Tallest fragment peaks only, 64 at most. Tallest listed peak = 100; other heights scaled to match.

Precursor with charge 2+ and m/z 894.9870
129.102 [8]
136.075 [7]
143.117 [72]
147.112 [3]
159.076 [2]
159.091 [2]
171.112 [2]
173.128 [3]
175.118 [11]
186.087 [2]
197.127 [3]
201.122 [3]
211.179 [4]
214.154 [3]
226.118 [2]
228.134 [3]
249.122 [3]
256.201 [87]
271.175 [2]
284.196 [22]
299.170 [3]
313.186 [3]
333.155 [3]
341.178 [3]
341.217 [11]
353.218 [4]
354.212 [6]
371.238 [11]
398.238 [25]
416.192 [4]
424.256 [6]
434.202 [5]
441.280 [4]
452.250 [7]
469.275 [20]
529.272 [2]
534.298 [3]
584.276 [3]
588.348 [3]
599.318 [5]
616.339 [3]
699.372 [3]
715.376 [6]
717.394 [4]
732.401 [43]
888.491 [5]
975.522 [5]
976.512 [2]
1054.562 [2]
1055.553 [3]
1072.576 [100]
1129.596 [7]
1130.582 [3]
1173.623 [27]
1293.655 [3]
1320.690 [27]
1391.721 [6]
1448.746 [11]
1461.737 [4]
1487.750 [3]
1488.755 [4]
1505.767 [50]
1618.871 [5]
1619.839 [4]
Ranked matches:
1. [Carbamidomethyl]-LLGGAFTPSGVPTYPVR 70%
2. other 30%
Fragment annotation: 136.075 = imm. Y; 143.117 = a1; 171.112 = b1; 175.118 = y1; 186.087 = GGA internal; 197.127 = VP internal; 228.134 = LGG internal; 249.122 = FT internal; 256.201 = a2; 284.196 = b2; 299.170 = LGGA internal; 333.155 = GGAF internal; 341.178 = PSGV internal; 341.217 = b3; 354.212 = y3-NH3; 371.238 = y3; 398.238 = b4; 441.280 = a5; 469.275 = b5; 534.298 = y4; 588.348 = a6; 616.339 = b6; 715.376 = y6-NH3; 717.394 = b7; 732.401 = y6; 888.491 = y8; 975.522 = y9; 1054.562 = y10-H2O; 1055.553 = y10-NH3; 1072.576 = y10; 1173.623 = y11; 1320.690 = y12; 1391.721 = y13; 1448.746 = y14; 1487.750 = y15-H2O; 1488.755 = y15-NH3; 1505.767 = y15

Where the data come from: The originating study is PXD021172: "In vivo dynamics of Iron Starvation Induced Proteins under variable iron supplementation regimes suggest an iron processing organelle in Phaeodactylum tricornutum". The biological material was derived from Phaeodactylum tricornutum. Conditions of this sample: material: cells. Proteolysis was carried out with trypsin. Instrument: Q Exactive Plus.